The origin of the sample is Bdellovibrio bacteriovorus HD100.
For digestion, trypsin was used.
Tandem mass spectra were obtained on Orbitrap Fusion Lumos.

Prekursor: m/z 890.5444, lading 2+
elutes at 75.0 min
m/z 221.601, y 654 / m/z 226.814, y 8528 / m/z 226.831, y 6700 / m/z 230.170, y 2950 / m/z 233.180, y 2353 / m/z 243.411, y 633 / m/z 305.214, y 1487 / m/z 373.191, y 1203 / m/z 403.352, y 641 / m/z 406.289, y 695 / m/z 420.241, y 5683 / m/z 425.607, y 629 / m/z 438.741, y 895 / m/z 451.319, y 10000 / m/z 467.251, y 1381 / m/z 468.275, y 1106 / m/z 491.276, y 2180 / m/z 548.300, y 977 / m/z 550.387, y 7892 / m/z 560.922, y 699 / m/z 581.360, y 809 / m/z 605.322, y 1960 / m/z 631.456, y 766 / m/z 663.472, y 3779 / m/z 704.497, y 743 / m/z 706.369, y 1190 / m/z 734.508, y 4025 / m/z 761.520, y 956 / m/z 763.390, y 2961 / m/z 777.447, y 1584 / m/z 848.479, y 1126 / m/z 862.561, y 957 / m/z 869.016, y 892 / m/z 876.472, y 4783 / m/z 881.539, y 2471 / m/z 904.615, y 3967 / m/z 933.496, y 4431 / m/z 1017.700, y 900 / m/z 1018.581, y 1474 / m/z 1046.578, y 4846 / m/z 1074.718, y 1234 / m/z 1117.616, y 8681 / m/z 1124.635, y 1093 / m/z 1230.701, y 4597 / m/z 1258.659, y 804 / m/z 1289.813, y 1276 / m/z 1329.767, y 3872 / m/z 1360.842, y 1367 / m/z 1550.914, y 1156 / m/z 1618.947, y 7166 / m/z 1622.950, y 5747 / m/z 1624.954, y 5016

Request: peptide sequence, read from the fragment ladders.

The neutral mass calculated from the precursor m/z 890.5444 and charge 2+ is 1779.074 Da.

The y ions, taken from the C-terminus, build up from water plus a proton (19.018):
y1 451.319: +432.301 = K(+304.21)
y2 550.387: +99.068 = V
y3 663.472: +113.085 = L/I
y4 734.508: +71.036 = A
y6 904.615: +170.107 = a gap that fits A + V, or G + L/I (order open)
y7 1017.700: +113.085 = L/I
y8 1074.718: +57.018 = G
y 1289.813: +215.095 = a gap that fits N + T, or Q + S (order open)
y 1360.842: +71.029 = A
Difference between MH+ and the last y ion: 419.24 = D with the terminal +304.21

b series, N-terminal end first, starting from the mass of a proton (1.007):
b1 420.241: +419.234 = D with the terminal +304.21
b2 491.276: +71.035 = A
b3 548.300: +57.024 = G
b4 605.322: +57.022 = G
b5 706.369: +101.047 = T
b6 763.390: +57.021 = G
b7 876.472: +113.082 = L/I
b8 933.496: +57.024 = G
b9 1046.578: +113.082 = L/I
b10 1117.616: +71.038 = A
b11 1230.701: +113.085 = L/I
b12 1329.767: +99.066 = V
What is left from the last b ion to MH+ less water: 432.30 = K(+304.21)

(tmtpro)-DAGGTGLGLAIVK(tmtpro) matches; calculated mass 1779.075 Da. The masses do not tell L from I, so that choice is not read from the ladders.

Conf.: 99%
Identified fragments: {"451.32": "y1", "1117.62": "b10", "550.39": "y2", "420.24": "b1", "1046.58": "b9", "876.47": "b7", "1230.70": "b11", "933.50": "b8", "734.51": "y4", "904.62": "y6", "1329.77": "b12", "663.47": "y3", "763.39": "b6", "881.54": "p-H2O^2", "491.28": "b2", "605.32": "b4", "305.21": "tag ion", "1018.58": "a9", "1360.84": "y12", "1289.81": "y11", "1074.72": "y8", "706.37": "b5", "848.48": "a7", "548.30": "b3", "1017.70": "y7"}